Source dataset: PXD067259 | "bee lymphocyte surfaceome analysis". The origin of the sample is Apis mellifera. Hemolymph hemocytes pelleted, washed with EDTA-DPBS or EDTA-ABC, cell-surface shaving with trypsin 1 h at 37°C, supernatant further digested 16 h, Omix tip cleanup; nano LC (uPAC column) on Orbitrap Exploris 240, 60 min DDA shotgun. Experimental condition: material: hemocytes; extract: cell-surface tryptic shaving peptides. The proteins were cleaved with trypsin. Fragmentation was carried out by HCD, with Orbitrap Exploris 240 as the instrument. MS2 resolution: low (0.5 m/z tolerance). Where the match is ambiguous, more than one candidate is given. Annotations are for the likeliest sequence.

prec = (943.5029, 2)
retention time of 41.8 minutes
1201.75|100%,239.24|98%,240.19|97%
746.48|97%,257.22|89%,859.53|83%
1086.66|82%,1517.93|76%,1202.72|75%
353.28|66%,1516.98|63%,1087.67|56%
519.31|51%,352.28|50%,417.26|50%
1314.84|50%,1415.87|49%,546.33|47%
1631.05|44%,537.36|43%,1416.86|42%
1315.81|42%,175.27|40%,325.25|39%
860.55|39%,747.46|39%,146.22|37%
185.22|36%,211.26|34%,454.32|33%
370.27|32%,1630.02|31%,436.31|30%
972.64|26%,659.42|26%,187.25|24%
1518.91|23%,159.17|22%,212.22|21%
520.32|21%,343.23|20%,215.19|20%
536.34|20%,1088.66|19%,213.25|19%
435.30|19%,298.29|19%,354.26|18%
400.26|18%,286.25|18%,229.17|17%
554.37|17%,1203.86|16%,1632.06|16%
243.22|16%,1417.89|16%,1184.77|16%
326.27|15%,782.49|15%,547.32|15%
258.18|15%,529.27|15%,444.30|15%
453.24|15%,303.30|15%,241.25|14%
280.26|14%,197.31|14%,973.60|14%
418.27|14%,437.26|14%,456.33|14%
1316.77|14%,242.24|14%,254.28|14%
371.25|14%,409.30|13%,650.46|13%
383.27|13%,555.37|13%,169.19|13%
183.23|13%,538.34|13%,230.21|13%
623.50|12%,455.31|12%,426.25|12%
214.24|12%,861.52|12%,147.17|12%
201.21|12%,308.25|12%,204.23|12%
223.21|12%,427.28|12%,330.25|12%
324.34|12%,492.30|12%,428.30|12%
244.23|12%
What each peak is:
- y1, 175.27
- y2, 303.30
- y3, 417.26
- y4, 546.33
- y5, 659.42
- y6, 746.48
- y7, 859.53
- y8, 972.64
- y9, 1086.66
- y10, 1201.75
- y11, 1314.84
- y12, 1415.87
- y13, 1516.98
- y14, 1630.02
- b2, 257.22
- b3, 370.27
- y2-NH3, 286.25
- y3-NH3, 400.26
- b2-H2O, 239.24
- b3-H2O, 352.28
- b3-NH3, 353.28
- b4-H2O, 453.24
- b4-NH3, 454.32
- b5-H2O, 554.37
- b7-H2O, 782.49
- a2, 229.17
- b3-NH3+i, 354.26
- y3+i, 418.27
- b4-NH3+i, 455.31
- y4+i, 547.32
- y6+i, 747.46
- y7+i, 860.55
- y8+i, 973.60
- y9+i, 1087.67
- y10+i, 1202.72
- y11+i, 1315.81
- y12+i, 1416.86
Best match: QQITTIDNIISIENQR (99%)
Modified residues: none; Share of listed intensity explained: 55%; Cleavages seen: 14 of 15; Source protein: Myb-like protein X (LOC551646, A0A7M7MW77); Location: 62-77; Neutral mass: 1884.991 Da; Order not fixed by the main ion series: none